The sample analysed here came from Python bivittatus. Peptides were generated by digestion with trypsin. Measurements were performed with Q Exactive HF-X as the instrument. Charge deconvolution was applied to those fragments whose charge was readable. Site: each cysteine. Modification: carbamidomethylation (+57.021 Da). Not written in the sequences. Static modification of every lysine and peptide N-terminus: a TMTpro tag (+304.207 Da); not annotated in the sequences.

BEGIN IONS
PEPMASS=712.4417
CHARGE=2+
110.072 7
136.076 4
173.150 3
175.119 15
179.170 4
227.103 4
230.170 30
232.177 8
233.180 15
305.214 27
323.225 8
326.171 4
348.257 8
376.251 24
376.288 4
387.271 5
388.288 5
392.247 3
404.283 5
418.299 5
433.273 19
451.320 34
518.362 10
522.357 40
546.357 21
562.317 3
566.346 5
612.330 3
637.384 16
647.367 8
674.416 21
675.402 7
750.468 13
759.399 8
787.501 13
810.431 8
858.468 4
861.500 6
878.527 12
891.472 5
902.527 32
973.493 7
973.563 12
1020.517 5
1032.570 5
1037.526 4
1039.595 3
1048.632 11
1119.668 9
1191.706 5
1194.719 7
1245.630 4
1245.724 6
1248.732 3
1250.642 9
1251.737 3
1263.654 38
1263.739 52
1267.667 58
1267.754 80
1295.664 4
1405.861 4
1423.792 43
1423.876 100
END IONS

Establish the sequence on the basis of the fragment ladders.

Precursor m/z = 712.4417, charge = 2+, neutral mass = 1422.869 Da.

Series: y; read from: C-terminus; start: water plus a proton (19.018):
y1 451.320: +432.302 = K(+304.21)
y2 522.357: +71.037 = A
y3 637.384: +115.027 = D
y4 750.468: +113.084 = L/I
y5 878.527: +128.059 = Q
y7 1048.632: +170.105 = maybe A + V, or G + L/I; order not shown
Subtracting the last y ion from MH+: 375.24 = A with the terminal +304.21

b-ion ladder, read starting at the N-terminus, from a single proton (1.007):
b1 376.251: +375.244 = A with the terminal +304.21
b2 433.273: +57.022 = G
b3 546.357: +113.084 = L/I
b4 674.416: +128.059 = Q
b5 787.501: +113.085 = L/I
b6 902.527: +115.026 = D
b7 973.563: +71.036 = A
Mass difference, last b ion to MH+ minus H2O: 432.30 = K(+304.21)

The peptide that matches is AGIQLDAK, with a calculated mass of 1422.869 Da. The steps do not tell L from I, so the letters chosen there are not shown by the ladders.

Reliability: high
Fragment assignments:
m/z 451.320: y1
m/z 522.357: y2
m/z 637.384: y3
m/z 750.468: y4
m/z 878.527: y5
m/z 1048.632: y7
m/z 376.251: b1
m/z 433.273: b2
m/z 546.357: b3
m/z 674.416: b4
m/z 787.501: b5
m/z 902.527: b6
m/z 973.563: b7
m/z 861.500: y5-NH3
m/z 348.257: a1
m/z 518.362: a3
m/z 1423.876: parent
m/z 305.214: tag ion